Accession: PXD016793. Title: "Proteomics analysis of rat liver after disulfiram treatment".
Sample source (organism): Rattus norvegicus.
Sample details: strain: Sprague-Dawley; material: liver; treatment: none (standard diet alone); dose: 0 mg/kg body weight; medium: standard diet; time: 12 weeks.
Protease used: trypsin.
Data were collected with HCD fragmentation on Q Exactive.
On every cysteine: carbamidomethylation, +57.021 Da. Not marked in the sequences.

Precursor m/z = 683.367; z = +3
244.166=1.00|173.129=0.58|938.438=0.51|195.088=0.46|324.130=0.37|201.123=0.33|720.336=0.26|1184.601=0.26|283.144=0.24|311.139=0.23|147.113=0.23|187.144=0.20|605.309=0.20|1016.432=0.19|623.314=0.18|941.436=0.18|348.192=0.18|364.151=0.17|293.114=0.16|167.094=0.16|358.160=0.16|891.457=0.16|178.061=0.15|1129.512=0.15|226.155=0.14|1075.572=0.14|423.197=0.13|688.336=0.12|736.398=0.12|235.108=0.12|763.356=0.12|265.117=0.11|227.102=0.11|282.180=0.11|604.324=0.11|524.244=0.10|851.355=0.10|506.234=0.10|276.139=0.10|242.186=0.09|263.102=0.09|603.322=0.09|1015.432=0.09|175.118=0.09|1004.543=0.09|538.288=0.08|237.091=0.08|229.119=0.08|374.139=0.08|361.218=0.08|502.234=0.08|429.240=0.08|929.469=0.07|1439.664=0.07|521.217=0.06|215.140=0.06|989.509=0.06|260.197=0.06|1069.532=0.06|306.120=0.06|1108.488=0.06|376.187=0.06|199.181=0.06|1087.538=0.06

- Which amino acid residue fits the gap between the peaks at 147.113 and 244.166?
  The two peaks differ by 97.053; this matches proline (P), residue mass 97.053.

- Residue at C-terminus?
  It is lysine (K).

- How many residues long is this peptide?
  The peptide is 18 residues long.

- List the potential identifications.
  GHEVTVLKPSAYFFLDPK - 0.99

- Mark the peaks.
  y2	244.166
b2	195.088
b3	324.130
y10	1184.601
y1	147.113
b6-H2O	605.309
b6	623.314
a2	167.094
y2-H2O	226.155
b4	423.197
b7	736.398
b5	524.244
b5-H2O	506.234
y7	929.469
y9-H2O	1069.532
b3-H2O	306.120
FLD internal	376.187
y9	1087.538

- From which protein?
  UDP-glucuronosyltransferase 2B2 (Ugt2b, P08541), residues 50 to 67 (not unique: other genes encoding it, 2).